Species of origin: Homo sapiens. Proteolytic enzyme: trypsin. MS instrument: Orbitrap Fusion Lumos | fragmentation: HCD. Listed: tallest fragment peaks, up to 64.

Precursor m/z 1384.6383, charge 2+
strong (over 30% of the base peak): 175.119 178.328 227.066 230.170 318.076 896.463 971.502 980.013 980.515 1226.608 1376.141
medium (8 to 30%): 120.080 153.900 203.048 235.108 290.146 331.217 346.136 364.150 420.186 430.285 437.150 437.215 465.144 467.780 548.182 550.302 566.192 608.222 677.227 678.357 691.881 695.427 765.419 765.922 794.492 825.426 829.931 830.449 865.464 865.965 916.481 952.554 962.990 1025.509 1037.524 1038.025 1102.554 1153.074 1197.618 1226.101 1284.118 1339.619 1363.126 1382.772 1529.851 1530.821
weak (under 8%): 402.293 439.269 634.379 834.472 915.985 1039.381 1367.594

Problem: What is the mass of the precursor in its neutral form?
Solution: By the relation M = (m/z − 1.00728) × 2, M is 2767.262 Da.

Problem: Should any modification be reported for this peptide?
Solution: The answer is yes: acetylation on the N-terminus, carbamidomethylation on C1 and a TMT 6/10/11-plex tag on K12.

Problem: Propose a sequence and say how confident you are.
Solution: (+42.01)-C(+57.02)DFTEDQTAEFK(+229.16)EAFQLFDR, probability 99%

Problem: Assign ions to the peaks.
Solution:
m/z 175.119: y1
m/z 290.146: y2
m/z 437.215: y3
m/z 550.302: y4
m/z 678.357: y5
m/z 825.426: y6
m/z 896.463: y7
m/z 1025.509: y8
m/z 1382.772: y9
m/z 1529.851: y10
m/z 765.419: y10²⁺
m/z 829.931: y11²⁺
m/z 865.464: y12²⁺
m/z 915.985: y13²⁺
m/z 980.013: y14²⁺
m/z 1037.524: y15²⁺
m/z 1226.101: y18²⁺
m/z 203.048: b1
m/z 318.076: b2
m/z 465.144: b3
m/z 566.192: b4
m/z 1039.381: b8
m/z 420.186: y3-NH3
m/z 971.502: y14-NH3²⁺
m/z 548.182: b4-H2O
m/z 677.227: b5-H2O
m/z 437.150: a3
m/z 1376.141: precursor-NH3²⁺
m/z 364.150: int(DFT)
m/z 634.379: int(EFK(+229.16))
m/z 120.080: Imm-F
m/z 230.170: whole tag
m/z 765.922: y10²⁺ iso1
m/z 916.481: y13²⁺ iso1
m/z 980.515: y14²⁺ iso1

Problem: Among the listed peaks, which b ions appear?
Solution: b1, b2, b3, b4 and b8.

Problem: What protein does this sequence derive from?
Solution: Myosin light polypeptide 6 (MYL6, P60660), residues 2 to 21.

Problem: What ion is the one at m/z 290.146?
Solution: That's y2 at m/z 290.146, in other words the last 2 residues (DR), charge 1+.

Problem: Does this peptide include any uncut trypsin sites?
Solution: Number missed: 1, directly after K12.